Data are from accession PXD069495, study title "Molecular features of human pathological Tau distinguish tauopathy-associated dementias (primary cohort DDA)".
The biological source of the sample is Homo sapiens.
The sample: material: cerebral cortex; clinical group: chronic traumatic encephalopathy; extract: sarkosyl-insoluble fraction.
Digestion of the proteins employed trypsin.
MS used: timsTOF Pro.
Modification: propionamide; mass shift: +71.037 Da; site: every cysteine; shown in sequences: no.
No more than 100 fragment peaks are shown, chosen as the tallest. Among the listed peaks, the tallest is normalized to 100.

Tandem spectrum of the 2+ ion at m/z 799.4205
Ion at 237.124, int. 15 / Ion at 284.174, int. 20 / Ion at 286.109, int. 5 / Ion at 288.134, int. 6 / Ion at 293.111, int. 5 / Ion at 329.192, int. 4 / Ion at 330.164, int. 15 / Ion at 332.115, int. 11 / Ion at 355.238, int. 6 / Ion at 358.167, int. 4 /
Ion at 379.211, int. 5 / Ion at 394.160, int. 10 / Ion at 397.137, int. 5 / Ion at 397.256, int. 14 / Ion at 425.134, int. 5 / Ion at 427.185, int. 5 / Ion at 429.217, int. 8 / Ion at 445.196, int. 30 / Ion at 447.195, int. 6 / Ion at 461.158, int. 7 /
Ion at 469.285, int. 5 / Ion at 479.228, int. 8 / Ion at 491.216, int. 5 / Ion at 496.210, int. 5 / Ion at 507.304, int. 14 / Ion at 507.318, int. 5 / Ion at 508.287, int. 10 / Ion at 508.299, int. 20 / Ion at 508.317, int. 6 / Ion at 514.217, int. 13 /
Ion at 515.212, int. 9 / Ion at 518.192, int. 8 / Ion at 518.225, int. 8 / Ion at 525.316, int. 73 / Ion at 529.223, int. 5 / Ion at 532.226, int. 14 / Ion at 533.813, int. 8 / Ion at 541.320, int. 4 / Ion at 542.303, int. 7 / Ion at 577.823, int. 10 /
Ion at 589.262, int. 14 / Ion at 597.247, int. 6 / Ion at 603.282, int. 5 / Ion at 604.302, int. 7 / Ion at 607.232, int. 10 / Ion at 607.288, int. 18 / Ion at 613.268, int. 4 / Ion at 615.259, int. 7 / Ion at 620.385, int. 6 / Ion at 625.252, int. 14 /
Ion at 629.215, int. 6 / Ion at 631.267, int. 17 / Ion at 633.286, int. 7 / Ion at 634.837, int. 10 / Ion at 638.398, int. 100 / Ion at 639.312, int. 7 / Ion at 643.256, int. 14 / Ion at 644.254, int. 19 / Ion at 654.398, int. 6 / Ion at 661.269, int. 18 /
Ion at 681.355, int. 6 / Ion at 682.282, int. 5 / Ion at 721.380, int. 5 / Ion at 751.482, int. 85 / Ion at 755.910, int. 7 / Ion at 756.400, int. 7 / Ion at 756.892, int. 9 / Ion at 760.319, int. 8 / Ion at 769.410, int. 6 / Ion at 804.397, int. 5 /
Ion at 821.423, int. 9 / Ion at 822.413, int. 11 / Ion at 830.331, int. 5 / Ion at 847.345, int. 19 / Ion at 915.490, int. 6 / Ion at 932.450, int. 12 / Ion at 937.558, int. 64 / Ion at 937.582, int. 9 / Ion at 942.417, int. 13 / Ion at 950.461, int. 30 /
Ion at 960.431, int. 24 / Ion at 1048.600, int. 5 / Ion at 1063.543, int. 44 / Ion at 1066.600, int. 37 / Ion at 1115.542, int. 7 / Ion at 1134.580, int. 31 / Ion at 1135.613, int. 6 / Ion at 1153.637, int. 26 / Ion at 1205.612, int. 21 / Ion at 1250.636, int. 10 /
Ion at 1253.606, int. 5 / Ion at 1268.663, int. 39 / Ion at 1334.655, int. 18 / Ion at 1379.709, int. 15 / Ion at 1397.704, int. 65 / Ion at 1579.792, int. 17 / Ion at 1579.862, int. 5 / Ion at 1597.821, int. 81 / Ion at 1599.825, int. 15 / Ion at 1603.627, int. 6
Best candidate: SLEDSEWLIQIHK (firm)
Modifications: none; Monoisotopic mass: 1596.8148 Da; Precursor error: +7.3 ppm; Matched intensity: 56%; Bond coverage: 10 of 12; Organism: Homo sapiens; Observed mass: 1596.826 Da
What each peak is:
638.398	y_5
751.482	y_6
1597.821	parent
525.316	y_4
1397.704	y_11
937.558	y_7
1268.663	y_10
1066.600	y_8
445.196	b_4
1153.637	y_9
960.431	b_8
284.174	y_2
847.345	b_7
661.269	b_6
1379.709	y_11-H2O
330.164	b_3
507.304	y_4-H2O
532.226	b_5
397.256	y_3
643.256	b_6-H2O
514.217	b_5-H2O
942.417	b_8-H2O
508.287	y_4-NH3
634.837	y_10 2+
533.813	y_8 2+
518.192	internal DSEW
1135.613	y_9-H2O
427.185	b_4-H2O
1048.600	y_8-H2O
469.285	y_7 2+
379.211	internal QIH